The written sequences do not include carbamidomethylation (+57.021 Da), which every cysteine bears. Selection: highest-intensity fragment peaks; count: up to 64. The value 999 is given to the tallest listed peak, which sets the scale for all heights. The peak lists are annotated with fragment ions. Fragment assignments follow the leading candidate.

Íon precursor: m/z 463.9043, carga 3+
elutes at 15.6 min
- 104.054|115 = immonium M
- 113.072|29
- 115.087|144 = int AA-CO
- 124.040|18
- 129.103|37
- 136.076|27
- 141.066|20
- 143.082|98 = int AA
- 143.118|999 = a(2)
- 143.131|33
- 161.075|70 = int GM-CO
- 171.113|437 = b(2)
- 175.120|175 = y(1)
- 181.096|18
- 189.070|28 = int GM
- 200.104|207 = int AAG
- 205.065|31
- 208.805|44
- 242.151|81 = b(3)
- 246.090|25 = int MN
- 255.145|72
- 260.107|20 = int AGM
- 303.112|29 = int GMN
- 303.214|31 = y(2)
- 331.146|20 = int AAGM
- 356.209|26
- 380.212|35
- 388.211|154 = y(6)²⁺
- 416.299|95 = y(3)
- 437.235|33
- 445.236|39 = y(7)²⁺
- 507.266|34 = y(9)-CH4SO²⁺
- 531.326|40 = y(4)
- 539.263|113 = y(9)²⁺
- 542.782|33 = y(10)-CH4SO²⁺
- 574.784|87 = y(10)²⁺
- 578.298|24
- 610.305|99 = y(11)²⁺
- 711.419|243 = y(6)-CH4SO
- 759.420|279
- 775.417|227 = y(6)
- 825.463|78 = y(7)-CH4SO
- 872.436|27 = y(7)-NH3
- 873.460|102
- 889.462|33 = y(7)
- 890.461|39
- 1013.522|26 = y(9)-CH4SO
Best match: AVAAGMNPM[+15.9949]DLKR
Probability correct: 90%
Not ruled out: AVAAGM[+15.9949]NPMDLKR (10%)
The site of the modification is ambiguous.
PTMs: oxidation on M9 | Molecular formula: C57H100N18O18S2 | Mass error: +0.5 ppm | Share of listed intensity explained: 81% | Stretches of unproven order: A1-V2, G5-M6, P8-M9

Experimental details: The protein sample was treated with trypsin for digestion. Instrument: Q Exactive, HCD.